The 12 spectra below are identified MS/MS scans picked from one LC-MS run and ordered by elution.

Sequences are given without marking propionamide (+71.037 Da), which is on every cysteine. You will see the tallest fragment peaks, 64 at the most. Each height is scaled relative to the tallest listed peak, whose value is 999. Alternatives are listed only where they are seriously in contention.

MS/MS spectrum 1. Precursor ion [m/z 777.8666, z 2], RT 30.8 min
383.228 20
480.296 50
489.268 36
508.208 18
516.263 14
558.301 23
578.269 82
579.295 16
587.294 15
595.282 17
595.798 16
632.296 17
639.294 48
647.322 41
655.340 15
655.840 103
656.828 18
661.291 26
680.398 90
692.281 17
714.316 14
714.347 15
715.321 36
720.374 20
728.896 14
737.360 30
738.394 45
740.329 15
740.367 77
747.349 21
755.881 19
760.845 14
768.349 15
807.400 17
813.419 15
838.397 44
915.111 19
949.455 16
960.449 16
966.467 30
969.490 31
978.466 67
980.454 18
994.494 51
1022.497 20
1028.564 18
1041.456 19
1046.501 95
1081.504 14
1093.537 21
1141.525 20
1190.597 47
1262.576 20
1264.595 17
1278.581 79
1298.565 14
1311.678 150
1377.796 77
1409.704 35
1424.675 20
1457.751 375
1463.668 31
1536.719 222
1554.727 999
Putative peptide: EKECGVTAAFDASR
Certainty: good, 90%
Error: +2.7 ppm
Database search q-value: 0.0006
Ion assignments:
383.228 20 n/a
480.296 50 n/a
489.268 36 n/a
508.208 18 n/a
516.263 14 n/a
558.301 23 n/a
578.269 82 n/a
579.295 16 n/a
587.294 15 n/a
595.282 17 y5
595.798 16 n/a
632.296 17 n/a
639.294 48 n/a
647.322 41 n/a
655.340 15 n/a
655.840 103 n/a
656.828 18 n/a
661.291 26 n/a
680.398 90 n/a
692.281 17 n/a
714.316 14 n/a
714.347 15 n/a
715.321 36 n/a
720.374 20 n/a
728.896 14 n/a
737.360 30 y7
738.394 45 n/a
740.329 15 n/a
740.367 77 n/a
747.349 21 n/a
755.881 19 n/a
760.845 14 n/a
768.349 15 n/a
807.400 17 n/a
813.419 15 n/a
838.397 44 y8
915.111 19 n/a
949.455 16 n/a
960.449 16 b9
966.467 30 n/a
969.490 31 n/a
978.466 67 n/a
980.454 18 n/a
994.494 51 y10
1022.497 20 n/a
1028.564 18 n/a
1041.456 19 n/a
1046.501 95 n/a
1081.504 14 n/a
1093.537 21 n/a
1141.525 20 n/a
1190.597 47 n/a
1262.576 20 n/a
1264.595 17 n/a
1278.581 79 n/a
1298.565 14 n/a
1311.678 150 n/a
1377.796 77 n/a
1409.704 35 n/a
1424.675 20 n/a
1457.751 375 n/a
1463.668 31 n/a
1536.719 222 n/a
1554.727 999 p

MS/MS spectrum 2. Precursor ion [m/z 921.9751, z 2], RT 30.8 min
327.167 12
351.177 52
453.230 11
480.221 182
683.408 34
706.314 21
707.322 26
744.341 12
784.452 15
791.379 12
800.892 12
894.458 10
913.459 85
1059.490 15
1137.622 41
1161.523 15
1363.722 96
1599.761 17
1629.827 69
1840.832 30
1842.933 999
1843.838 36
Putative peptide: VNHEPEPAGGATPGATLPK
Certainty: good, 90%
Error: +4.6 ppm
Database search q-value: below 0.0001
Ion assignments:
327.167 12 internal GATP
351.177 52 b3
453.230 11 n/a
480.221 182 b4
683.408 34 y7
706.314 21 b6
707.322 26 n/a
744.341 12 n/a
784.452 15 y8
791.379 12 b17-H2O 2+
800.892 12 n/a
894.458 10 n/a
913.459 85 p-NH3 2+
1059.490 15 b11
1137.622 41 y13
1161.523 15 n/a
1363.722 96 y15
1599.761 17 b17
1629.827 69 y17
1840.832 30 n/a
1842.933 999 p
1843.838 36 n/a

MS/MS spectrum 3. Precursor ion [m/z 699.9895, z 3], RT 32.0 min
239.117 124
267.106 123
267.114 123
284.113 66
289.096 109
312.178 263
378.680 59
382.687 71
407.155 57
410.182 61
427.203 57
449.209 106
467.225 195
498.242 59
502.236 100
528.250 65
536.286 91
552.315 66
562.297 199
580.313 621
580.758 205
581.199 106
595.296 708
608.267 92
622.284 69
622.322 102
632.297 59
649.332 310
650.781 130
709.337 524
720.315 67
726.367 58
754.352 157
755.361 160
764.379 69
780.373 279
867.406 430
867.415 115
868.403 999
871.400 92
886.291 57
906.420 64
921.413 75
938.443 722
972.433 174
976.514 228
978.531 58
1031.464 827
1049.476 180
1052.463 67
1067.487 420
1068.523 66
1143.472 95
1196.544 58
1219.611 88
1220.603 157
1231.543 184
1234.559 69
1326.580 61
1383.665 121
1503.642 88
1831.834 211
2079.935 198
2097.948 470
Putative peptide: HEVTICNYEASANPADHR
Certainty: firm, 99%
Error: +6.3 ppm
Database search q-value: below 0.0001
Ion assignments:
239.117 124 a2
267.106 123 b2
267.114 123 n/a
284.113 66 n/a
289.096 109 internal CN
312.178 263 y2
378.680 59 n/a
382.687 71 n/a
407.155 57 internal NYE
410.182 61 y3-NH3
427.203 57 y3
449.209 106 b4-H2O
467.225 195 b4
498.242 59 y4
502.236 100 n/a
528.250 65 n/a
536.286 91 n/a
552.315 66 a5
562.297 199 b5-H2O
580.313 621 b5
580.758 205 b9 2+
581.199 106 internal CNYE
595.296 708 y5
608.267 92 n/a
622.284 69 n/a
622.322 102 n/a
632.297 59 n/a
649.332 310 n/a
650.781 130 b11-H2O 2+
709.337 524 y6
720.315 67 n/a
726.367 58 n/a
754.352 157 b6
755.361 160 n/a
764.379 69 n/a
780.373 279 y7
867.406 430 y8
867.415 115 n/a
868.403 999 b7
871.400 92 n/a
886.291 57 n/a
906.420 64 n/a
921.413 75 y9-NH3
938.443 722 y9
972.433 174 y17-NH3 2+
976.514 228 n/a
978.531 58 n/a
1031.464 827 b8
1049.476 180 y10-H2O
1052.463 67 n/a
1067.487 420 y10
1068.523 66 n/a
1143.472 95 b9-NH3
1196.544 58 n/a
1219.611 88 n/a
1220.603 157 n/a
1231.543 184 b10
1234.559 69 n/a
1326.580 61 y12-H2O
1383.665 121 n/a
1503.642 88 b13
1831.834 211 y16
2079.935 198 n/a
2097.948 470 p

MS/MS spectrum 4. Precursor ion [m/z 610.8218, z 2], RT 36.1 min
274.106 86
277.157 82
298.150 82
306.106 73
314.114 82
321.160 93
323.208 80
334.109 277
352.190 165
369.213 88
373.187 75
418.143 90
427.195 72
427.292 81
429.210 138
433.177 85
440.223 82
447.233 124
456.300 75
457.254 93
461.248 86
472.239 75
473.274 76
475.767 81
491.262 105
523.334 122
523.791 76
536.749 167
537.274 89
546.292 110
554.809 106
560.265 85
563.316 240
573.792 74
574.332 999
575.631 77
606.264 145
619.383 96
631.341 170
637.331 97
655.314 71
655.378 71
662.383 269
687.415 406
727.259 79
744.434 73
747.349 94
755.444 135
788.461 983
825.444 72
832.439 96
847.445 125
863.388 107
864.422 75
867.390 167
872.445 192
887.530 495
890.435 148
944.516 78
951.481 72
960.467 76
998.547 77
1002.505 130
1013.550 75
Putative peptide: GEM[Oxidation]VTILAQSR
Certainty: firm, 99%
Error: +4.9 ppm
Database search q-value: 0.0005
Ion assignments:
274.106 86 n/a
277.157 82 n/a
298.150 82 n/a
306.106 73 a3
314.114 82 n/a
321.160 93 n/a
323.208 80 n/a
334.109 277 b3
352.190 165 n/a
369.213 88 n/a
373.187 75 y3-NH3
418.143 90 n/a
427.195 72 n/a
427.292 81 internal VTIL
429.210 138 n/a
433.177 85 b4
440.223 82 n/a
447.233 124 n/a
456.300 75 n/a
457.254 93 n/a
461.248 86 y4
472.239 75 n/a
473.274 76 n/a
475.767 81 n/a
491.262 105 n/a
523.334 122 n/a
523.791 76 n/a
536.749 167 n/a
537.274 89 n/a
546.292 110 n/a
554.809 106 n/a
560.265 85 n/a
563.316 240 n/a
573.792 74 y10-NH3 2+
574.332 999 y5
575.631 77 n/a
606.264 145 n/a
619.383 96 n/a
631.341 170 n/a
637.331 97 n/a
655.314 71 n/a
655.378 71 n/a
662.383 269 n/a
687.415 406 y6
727.259 79 n/a
744.434 73 n/a
747.349 94 n/a
755.444 135 n/a
788.461 983 y7
825.444 72 n/a
832.439 96 n/a
847.445 125 n/a
863.388 107 n/a
864.422 75 n/a
867.390 167 n/a
872.445 192 n/a
887.530 495 y8
890.435 148 n/a
944.516 78 n/a
951.481 72 n/a
960.467 76 n/a
998.547 77 n/a
1002.505 130 n/a
1013.550 75 n/a

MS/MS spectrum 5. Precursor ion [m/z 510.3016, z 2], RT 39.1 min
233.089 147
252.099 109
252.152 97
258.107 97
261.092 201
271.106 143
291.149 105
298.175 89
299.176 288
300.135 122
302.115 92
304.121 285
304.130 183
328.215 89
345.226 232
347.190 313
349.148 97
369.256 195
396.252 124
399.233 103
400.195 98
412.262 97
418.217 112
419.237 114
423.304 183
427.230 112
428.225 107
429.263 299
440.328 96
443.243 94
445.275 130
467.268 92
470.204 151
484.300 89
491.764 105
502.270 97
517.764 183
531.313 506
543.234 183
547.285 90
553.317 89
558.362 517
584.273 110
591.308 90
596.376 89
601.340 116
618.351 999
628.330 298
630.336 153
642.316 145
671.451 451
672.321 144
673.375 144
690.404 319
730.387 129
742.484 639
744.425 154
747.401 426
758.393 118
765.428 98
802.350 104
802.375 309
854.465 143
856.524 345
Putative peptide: YNALLAVQK
Certainty: firm, 99%
Error: +7.4 ppm
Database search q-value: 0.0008
Ion assignments:
233.089 147 n/a
252.099 109 n/a
252.152 97 n/a
258.107 97 n/a
261.092 201 b2-NH3
271.106 143 n/a
291.149 105 n/a
298.175 89 n/a
299.176 288 n/a
300.135 122 n/a
302.115 92 n/a
304.121 285 n/a
304.130 183 n/a
328.215 89 n/a
345.226 232 n/a
347.190 313 n/a
349.148 97 b3
369.256 195 n/a
396.252 124 n/a
399.233 103 n/a
400.195 98 n/a
412.262 97 n/a
418.217 112 n/a
419.237 114 n/a
423.304 183 n/a
427.230 112 n/a
428.225 107 n/a
429.263 299 n/a
440.328 96 n/a
443.243 94 n/a
445.275 130 y4
467.268 92 n/a
470.204 151 n/a
484.300 89 n/a
491.764 105 n/a
502.270 97 n/a
517.764 183 n/a
531.313 506 n/a
543.234 183 n/a
547.285 90 n/a
553.317 89 n/a
558.362 517 y5
584.273 110 n/a
591.308 90 n/a
596.376 89 n/a
601.340 116 n/a
618.351 999 n/a
628.330 298 n/a
630.336 153 n/a
642.316 145 n/a
671.451 451 y6
672.321 144 n/a
673.375 144 n/a
690.404 319 n/a
730.387 129 n/a
742.484 639 y7
744.425 154 n/a
747.401 426 n/a
758.393 118 n/a
765.428 98 n/a
802.350 104 n/a
802.375 309 n/a
854.465 143 n/a
856.524 345 y8

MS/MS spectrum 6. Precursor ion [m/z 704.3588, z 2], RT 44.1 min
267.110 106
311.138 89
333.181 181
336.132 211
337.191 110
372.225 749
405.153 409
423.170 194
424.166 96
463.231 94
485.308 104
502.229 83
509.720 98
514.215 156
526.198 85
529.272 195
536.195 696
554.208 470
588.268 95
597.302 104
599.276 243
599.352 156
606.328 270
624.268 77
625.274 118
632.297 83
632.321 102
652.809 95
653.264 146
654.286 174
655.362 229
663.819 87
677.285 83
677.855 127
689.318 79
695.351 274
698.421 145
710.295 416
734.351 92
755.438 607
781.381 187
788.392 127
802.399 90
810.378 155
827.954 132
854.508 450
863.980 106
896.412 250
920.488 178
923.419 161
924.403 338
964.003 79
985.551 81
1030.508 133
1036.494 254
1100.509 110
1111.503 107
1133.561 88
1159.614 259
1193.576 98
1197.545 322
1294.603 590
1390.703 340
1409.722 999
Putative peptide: ITYCHLPFQSK
Certainty: good, 90%
Error: +1.0 ppm
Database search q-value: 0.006
Ion assignments:
267.110 106 n/a
311.138 89 n/a
333.181 181 n/a
336.132 211 n/a
337.191 110 n/a
372.225 749 n/a
405.153 409 n/a
423.170 194 n/a
424.166 96 n/a
463.231 94 n/a
485.308 104 n/a
502.229 83 n/a
509.720 98 n/a
514.215 156 n/a
526.198 85 n/a
529.272 195 n/a
536.195 696 n/a
554.208 470 n/a
588.268 95 n/a
597.302 104 y9 2+
599.276 243 n/a
599.352 156 n/a
606.328 270 y5
624.268 77 n/a
625.274 118 n/a
632.297 83 n/a
632.321 102 n/a
652.809 95 n/a
653.264 146 n/a
654.286 174 n/a
655.362 229 n/a
663.819 87 n/a
677.285 83 n/a
677.855 127 n/a
689.318 79 b5
695.351 274 p-H2O 2+
698.421 145 n/a
710.295 416 n/a
734.351 92 n/a
755.438 607 n/a
781.381 187 n/a
788.392 127 n/a
802.399 90 b6
810.378 155 n/a
827.954 132 n/a
854.508 450 n/a
863.980 106 n/a
896.412 250 n/a
920.488 178 n/a
923.419 161 n/a
924.403 338 n/a
964.003 79 n/a
985.551 81 n/a
1030.508 133 y8
1036.494 254 n/a
1100.509 110 n/a
1111.503 107 n/a
1133.561 88 n/a
1159.614 259 n/a
1193.576 98 y9
1197.545 322 n/a
1294.603 590 y10
1390.703 340 n/a
1409.722 999 n/a

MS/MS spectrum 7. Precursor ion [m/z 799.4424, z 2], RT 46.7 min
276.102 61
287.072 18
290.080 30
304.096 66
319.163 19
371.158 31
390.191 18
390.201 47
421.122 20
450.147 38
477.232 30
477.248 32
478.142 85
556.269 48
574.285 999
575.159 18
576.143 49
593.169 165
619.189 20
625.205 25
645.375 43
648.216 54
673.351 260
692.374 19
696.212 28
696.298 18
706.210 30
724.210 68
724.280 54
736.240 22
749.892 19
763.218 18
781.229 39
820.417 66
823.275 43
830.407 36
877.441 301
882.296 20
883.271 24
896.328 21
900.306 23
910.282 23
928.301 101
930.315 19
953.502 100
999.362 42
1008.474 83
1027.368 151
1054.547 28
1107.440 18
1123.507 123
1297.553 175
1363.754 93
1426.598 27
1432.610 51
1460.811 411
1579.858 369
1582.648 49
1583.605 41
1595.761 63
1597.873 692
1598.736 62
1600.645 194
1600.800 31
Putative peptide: HPPVLTPPDQEVIR
Certainty: good, 90%
Error: +4.9 ppm
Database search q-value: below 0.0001
Ion assignments:
276.102 61 n/a
287.072 18 n/a
290.080 30 n/a
304.096 66 n/a
319.163 19 n/a
371.158 31 n/a
390.191 18 n/a
390.201 47 n/a
421.122 20 n/a
450.147 38 n/a
477.232 30 n/a
477.248 32 y8 2+
478.142 85 n/a
556.269 48 n/a
574.285 999 n/a
575.159 18 n/a
576.143 49 n/a
593.169 165 n/a
619.189 20 n/a
625.205 25 n/a
645.375 43 b6
648.216 54 n/a
673.351 260 n/a
692.374 19 n/a
696.212 28 n/a
696.298 18 n/a
706.210 30 n/a
724.210 68 n/a
724.280 54 n/a
736.240 22 n/a
749.892 19 n/a
763.218 18 n/a
781.229 39 n/a
820.417 66 n/a
823.275 43 n/a
830.407 36 n/a
877.441 301 n/a
882.296 20 n/a
883.271 24 n/a
896.328 21 n/a
900.306 23 n/a
910.282 23 n/a
928.301 101 n/a
930.315 19 n/a
953.502 100 y8
999.362 42 n/a
1008.474 83 n/a
1027.368 151 n/a
1054.547 28 y9
1107.440 18 n/a
1123.507 123 n/a
1297.553 175 n/a
1363.754 93 y12
1426.598 27 n/a
1432.610 51 n/a
1460.811 411 y13
1579.858 369 n/a
1582.648 49 n/a
1583.605 41 n/a
1595.761 63 n/a
1597.873 692 p
1598.736 62 n/a
1600.645 194 n/a
1600.800 31 n/a

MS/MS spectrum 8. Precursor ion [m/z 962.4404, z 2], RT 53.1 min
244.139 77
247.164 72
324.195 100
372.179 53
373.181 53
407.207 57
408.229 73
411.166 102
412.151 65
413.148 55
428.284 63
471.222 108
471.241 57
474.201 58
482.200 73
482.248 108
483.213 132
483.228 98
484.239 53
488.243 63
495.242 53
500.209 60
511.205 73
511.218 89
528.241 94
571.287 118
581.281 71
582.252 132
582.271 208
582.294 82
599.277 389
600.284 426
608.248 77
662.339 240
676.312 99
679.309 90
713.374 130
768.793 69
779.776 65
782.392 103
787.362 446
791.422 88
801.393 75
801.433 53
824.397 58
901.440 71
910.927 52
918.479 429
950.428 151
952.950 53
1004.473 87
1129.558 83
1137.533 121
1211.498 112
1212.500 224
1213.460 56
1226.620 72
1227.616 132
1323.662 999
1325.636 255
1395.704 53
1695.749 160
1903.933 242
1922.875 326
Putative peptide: EVLEEISCYPENNDAK
Certainty: good, 90%
Error: +4.9 ppm
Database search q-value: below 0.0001
Ion assignments:
244.139 77 n/a
247.164 72 n/a
324.195 100 b3-H2O
372.179 53 internal LEE
373.181 53 n/a
407.207 57 n/a
408.229 73 n/a
411.166 102 n/a
412.151 65 n/a
413.148 55 n/a
428.284 63 n/a
471.222 108 n/a
471.241 57 b4
474.201 58 n/a
482.200 73 n/a
482.248 108 n/a
483.213 132 n/a
483.228 98 n/a
484.239 53 n/a
488.243 63 n/a
495.242 53 n/a
500.209 60 n/a
511.205 73 n/a
511.218 89 n/a
528.241 94 n/a
571.287 118 n/a
581.281 71 n/a
582.252 132 n/a
582.271 208 b5-H2O
582.294 82 n/a
599.277 389 n/a
600.284 426 b5
608.248 77 n/a
662.339 240 n/a
676.312 99 n/a
679.309 90 n/a
713.374 130 b6
768.793 69 n/a
779.776 65 n/a
782.392 103 b7-H2O
787.362 446 y7
791.422 88 n/a
801.393 75 n/a
801.433 53 n/a
824.397 58 n/a
901.440 71 n/a
910.927 52 n/a
918.479 429 n/a
950.428 151 y8
952.950 53 n/a
1004.473 87 n/a
1129.558 83 n/a
1137.533 121 b9
1211.498 112 y10
1212.500 224 n/a
1213.460 56 n/a
1226.620 72 n/a
1227.616 132 n/a
1323.662 999 n/a
1325.636 255 n/a
1395.704 53 n/a
1695.749 160 y14
1903.933 242 n/a
1922.875 326 n/a

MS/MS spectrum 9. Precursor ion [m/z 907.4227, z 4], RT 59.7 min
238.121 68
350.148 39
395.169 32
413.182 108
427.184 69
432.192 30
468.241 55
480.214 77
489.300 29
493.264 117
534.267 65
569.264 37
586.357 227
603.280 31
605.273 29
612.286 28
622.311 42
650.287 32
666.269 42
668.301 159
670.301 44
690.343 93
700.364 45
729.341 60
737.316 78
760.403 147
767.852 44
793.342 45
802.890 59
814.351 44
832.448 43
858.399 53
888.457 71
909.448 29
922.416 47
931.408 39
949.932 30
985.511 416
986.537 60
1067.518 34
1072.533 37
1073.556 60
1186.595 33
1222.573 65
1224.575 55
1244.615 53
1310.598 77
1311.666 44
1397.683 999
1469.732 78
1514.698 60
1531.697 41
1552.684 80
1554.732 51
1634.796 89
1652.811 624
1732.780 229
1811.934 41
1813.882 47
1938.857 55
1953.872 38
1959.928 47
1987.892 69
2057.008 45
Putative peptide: [Acetyl]-AEPSAATQSHSISSSSFGAEPSAPGGGGSPGACPALGTK
Certainty: good, 90%
Error: +0.7 ppm
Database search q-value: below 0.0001
Ion assignments:
238.121 68 n/a
350.148 39 n/a
395.169 32 n/a
413.182 108 internal PGGGGS
427.184 69 b4
432.192 30 n/a
468.241 55 n/a
480.214 77 b5-H2O
489.300 29 y5
493.264 117 y10 2+
534.267 65 n/a
569.264 37 b6
586.357 227 y6
603.280 31 b12-NH3 2+
605.273 29 n/a
612.286 28 n/a
622.311 42 y14 2+
650.287 32 n/a
666.269 42 n/a
668.301 159 n/a
670.301 44 b7
690.343 93 y16-H2O 2+
700.364 45 n/a
729.341 60 n/a
737.316 78 n/a
760.403 147 y7
767.852 44 n/a
793.342 45 n/a
802.890 59 n/a
814.351 44 n/a
832.448 43 n/a
858.399 53 n/a
888.457 71 y9
909.448 29 n/a
922.416 47 n/a
931.408 39 n/a
949.932 30 n/a
985.511 416 y10
986.537 60 n/a
1067.518 34 y35 3+
1072.533 37 y11
1073.556 60 n/a
1186.595 33 y13
1222.573 65 b12
1224.575 55 n/a
1244.615 53 n/a
1310.598 77 n/a
1311.666 44 n/a
1397.683 999 y16
1469.732 78 n/a
1514.698 60 n/a
1531.697 41 n/a
1552.684 80 b16-H2O
1554.732 51 n/a
1634.796 89 y19-H2O
1652.811 624 y19
1732.780 229 n/a
1811.934 41 n/a
1813.882 47 n/a
1938.857 55 n/a
1953.872 38 n/a
1959.928 47 n/a
1987.892 69 n/a
2057.008 45 y23

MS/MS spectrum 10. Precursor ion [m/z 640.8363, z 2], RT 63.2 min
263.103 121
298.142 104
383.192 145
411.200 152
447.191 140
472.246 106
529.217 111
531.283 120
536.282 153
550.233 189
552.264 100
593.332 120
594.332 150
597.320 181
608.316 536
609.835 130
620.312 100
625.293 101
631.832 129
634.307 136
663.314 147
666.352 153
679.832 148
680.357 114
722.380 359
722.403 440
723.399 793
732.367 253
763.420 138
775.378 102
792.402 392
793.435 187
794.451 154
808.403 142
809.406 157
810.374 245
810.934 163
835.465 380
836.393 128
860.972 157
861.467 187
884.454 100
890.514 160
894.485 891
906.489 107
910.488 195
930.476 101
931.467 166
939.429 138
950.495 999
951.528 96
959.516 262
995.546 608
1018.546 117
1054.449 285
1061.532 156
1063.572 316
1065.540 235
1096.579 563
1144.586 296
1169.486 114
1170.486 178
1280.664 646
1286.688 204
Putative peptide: SPTTTALCLFR
Certainty: firm, 99%
Error: -1.1 ppm
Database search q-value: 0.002
Ion assignments:
263.103 121 n/a
298.142 104 n/a
383.192 145 n/a
411.200 152 n/a
447.191 140 n/a
472.246 106 n/a
529.217 111 n/a
531.283 120 n/a
536.282 153 n/a
550.233 189 n/a
552.264 100 n/a
593.332 120 n/a
594.332 150 n/a
597.320 181 y10 2+
608.316 536 n/a
609.835 130 n/a
620.312 100 n/a
625.293 101 n/a
631.832 129 p-H2O 2+
634.307 136 n/a
663.314 147 n/a
666.352 153 n/a
679.832 148 n/a
680.357 114 n/a
722.380 359 n/a
722.403 440 y5
723.399 793 n/a
732.367 253 n/a
763.420 138 n/a
775.378 102 n/a
792.402 392 n/a
793.435 187 y6
794.451 154 n/a
808.403 142 n/a
809.406 157 n/a
810.374 245 n/a
810.934 163 n/a
835.465 380 n/a
836.393 128 n/a
860.972 157 n/a
861.467 187 n/a
884.454 100 n/a
890.514 160 n/a
894.485 891 y7
906.489 107 n/a
910.488 195 n/a
930.476 101 n/a
931.467 166 n/a
939.429 138 n/a
950.495 999 n/a
951.528 96 n/a
959.516 262 n/a
995.546 608 n/a
1018.546 117 n/a
1054.449 285 n/a
1061.532 156 n/a
1063.572 316 n/a
1065.540 235 n/a
1096.579 563 y9
1144.586 296 n/a
1169.486 114 n/a
1170.486 178 n/a
1280.664 646 p
1286.688 204 n/a

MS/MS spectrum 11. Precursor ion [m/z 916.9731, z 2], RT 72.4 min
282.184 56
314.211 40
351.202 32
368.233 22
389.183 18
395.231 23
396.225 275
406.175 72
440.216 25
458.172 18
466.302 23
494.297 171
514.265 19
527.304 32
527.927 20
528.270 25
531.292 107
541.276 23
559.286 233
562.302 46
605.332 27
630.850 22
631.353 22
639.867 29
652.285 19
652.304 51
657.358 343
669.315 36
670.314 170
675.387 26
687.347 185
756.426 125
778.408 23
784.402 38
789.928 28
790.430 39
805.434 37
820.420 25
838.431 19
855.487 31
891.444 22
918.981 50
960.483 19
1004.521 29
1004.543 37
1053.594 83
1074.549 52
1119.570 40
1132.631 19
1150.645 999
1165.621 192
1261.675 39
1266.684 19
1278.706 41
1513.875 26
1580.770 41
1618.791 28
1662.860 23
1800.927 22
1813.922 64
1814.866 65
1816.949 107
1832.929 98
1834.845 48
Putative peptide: ITVVDDADTVELCGALK
Certainty: good, 90%
Error: +4.3 ppm
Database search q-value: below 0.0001
Ion assignments:
282.184 56 n/a
314.211 40 b3
351.202 32 n/a
368.233 22 n/a
389.183 18 n/a
395.231 23 n/a
396.225 275 n/a
406.175 72 n/a
440.216 25 n/a
458.172 18 n/a
466.302 23 n/a
494.297 171 n/a
514.265 19 n/a
527.304 32 n/a
527.927 20 n/a
528.270 25 n/a
531.292 107 n/a
541.276 23 n/a
559.286 233 n/a
562.302 46 y5
605.332 27 n/a
630.850 22 n/a
631.353 22 n/a
639.867 29 n/a
652.285 19 n/a
652.304 51 n/a
657.358 343 n/a
669.315 36 n/a
670.314 170 n/a
675.387 26 y6
687.347 185 n/a
756.426 125 n/a
778.408 23 n/a
784.402 38 n/a
789.928 28 n/a
790.430 39 n/a
805.434 37 n/a
820.420 25 n/a
838.431 19 n/a
855.487 31 n/a
891.444 22 n/a
918.981 50 n/a
960.483 19 n/a
1004.521 29 n/a
1004.543 37 y9
1053.594 83 n/a
1074.549 52 n/a
1119.570 40 y10
1132.631 19 n/a
1150.645 999 n/a
1165.621 192 n/a
1261.675 39 n/a
1266.684 19 n/a
1278.706 41 n/a
1513.875 26 n/a
1580.770 41 n/a
1618.791 28 y15
1662.860 23 n/a
1800.927 22 n/a
1813.922 64 n/a
1814.866 65 n/a
1816.949 107 n/a
1832.929 98 p
1834.845 48 n/a

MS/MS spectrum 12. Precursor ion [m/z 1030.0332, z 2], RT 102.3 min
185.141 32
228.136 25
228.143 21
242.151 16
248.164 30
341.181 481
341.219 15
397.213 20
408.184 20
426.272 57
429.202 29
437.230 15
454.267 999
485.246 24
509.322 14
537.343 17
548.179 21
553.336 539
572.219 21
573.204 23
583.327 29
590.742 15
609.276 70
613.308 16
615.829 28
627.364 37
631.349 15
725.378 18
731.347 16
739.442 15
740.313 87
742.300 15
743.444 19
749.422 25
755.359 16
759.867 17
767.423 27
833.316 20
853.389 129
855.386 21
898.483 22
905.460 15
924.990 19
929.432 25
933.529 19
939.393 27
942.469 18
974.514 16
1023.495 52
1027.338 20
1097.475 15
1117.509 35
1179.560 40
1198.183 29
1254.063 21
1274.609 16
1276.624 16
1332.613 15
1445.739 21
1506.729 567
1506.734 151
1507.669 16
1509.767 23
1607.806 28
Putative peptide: [Acetyl]-AVQLVPDSALGLLMM[Oxidation]TEGR
Certainty: good, 85%
Other contenders: [Acetyl]-AVQLVPDSALGLLM[Oxidation]MTEGR [speculative, 5%]
Positional isomers that this scan does not fully resolve.
Error: +1.4 ppm
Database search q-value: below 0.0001
Ion assignments for the first candidate:
185.141 32 n/a
228.136 25 internal VQ
228.143 21 n/a
242.151 16 internal QL
248.164 30 n/a
341.181 481 b3
341.219 15 internal VQL
397.213 20 n/a
408.184 20 n/a
426.272 57 a4
429.202 29 n/a
437.230 15 n/a
454.267 999 b4
485.246 24 n/a
509.322 14 n/a
537.343 17 n/a
548.179 21 n/a
553.336 539 b5
572.219 21 n/a
573.204 23 n/a
583.327 29 n/a
590.742 15 n/a
609.276 70 y5
613.308 16 n/a
615.829 28 n/a
627.364 37 n/a
631.349 15 n/a
725.378 18 n/a
731.347 16 n/a
739.442 15 n/a
740.313 87 y6
742.300 15 n/a
743.444 19 n/a
749.422 25 n/a
755.359 16 n/a
759.867 17 n/a
767.423 27 n/a
833.316 20 n/a
853.389 129 y7
855.386 21 n/a
898.483 22 n/a
905.460 15 b9-H2O
924.990 19 n/a
929.432 25 n/a
933.529 19 n/a
939.393 27 n/a
942.469 18 n/a
974.514 16 n/a
1023.495 52 y9
1027.338 20 n/a
1097.475 15 n/a
1117.509 35 n/a
1179.560 40 n/a
1198.183 29 n/a
1254.063 21 n/a
1274.609 16 n/a
1276.624 16 y12-H2O
1332.613 15 n/a
1445.739 21 n/a
1506.729 567 y14
1506.734 151 n/a
1507.669 16 n/a
1509.767 23 n/a
1607.806 28 n/a

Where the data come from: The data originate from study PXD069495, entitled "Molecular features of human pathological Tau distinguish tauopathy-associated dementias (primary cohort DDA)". Sample: Homo sapiens. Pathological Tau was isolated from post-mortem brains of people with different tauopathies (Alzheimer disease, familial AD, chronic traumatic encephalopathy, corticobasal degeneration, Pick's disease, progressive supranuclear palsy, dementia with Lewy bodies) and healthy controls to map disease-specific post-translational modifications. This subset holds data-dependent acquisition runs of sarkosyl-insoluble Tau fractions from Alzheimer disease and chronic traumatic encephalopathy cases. Sample details: material: cerebral cortex; clinical group: Alzheimer disease; extract: sarkosyl-insoluble fraction. Protein cleavage by trypsin. Spectrometer: timsTOF Pro.